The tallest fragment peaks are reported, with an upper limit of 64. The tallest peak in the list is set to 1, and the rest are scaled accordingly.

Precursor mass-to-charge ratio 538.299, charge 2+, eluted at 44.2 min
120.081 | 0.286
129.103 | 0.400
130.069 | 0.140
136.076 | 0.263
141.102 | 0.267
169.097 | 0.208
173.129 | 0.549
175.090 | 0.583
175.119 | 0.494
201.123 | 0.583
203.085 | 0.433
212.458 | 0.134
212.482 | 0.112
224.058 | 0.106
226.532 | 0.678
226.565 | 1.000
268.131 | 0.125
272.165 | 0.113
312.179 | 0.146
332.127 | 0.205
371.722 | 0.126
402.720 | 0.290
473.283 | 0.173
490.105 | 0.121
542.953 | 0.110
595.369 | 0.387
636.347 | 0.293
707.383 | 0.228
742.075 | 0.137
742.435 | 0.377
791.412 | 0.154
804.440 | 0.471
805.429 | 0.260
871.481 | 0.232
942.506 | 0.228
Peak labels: {"Y immonium": 136.076, "a(2)": 173.129, "y(1)": 175.119, "b(2)": 201.123, "y(8)++": 402.720, "y(5)": 473.283, "y(6)": 636.347, "y(7)": 707.383, "y(8)": 804.440}
Peptide: SLAPAYGALGR (prob. 0.99)
Modifications: none
Chemical formula: C48H78N14O14
Monoisotopic mass: 1074.5822 Da
Share of listed intensity explained: 32%
Bond coverage: 6 of 10
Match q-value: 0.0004
Source protein: AB hydrolase-1 domain-containing protein (FOMPIDRAFT_1036614, S8E782)
Precursor neutral mass: 1074.583 Da
Order not fixed by the main ion series: S1-L2, G7-G10
Apparently also in the isolation window: MAEFGILHR, 2+, precursor 537.28. Ions: b(2) 203.085, y(2) 312.179, b(3) 332.127, y(5) 595.369, y(6) 742.435, y(7) 871.481

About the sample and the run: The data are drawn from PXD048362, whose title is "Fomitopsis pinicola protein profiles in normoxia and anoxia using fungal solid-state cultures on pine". The sample was taken from Fomitopsis pinicola. The protease used was trypsin. Data were collected on Orbitrap Exploris 480.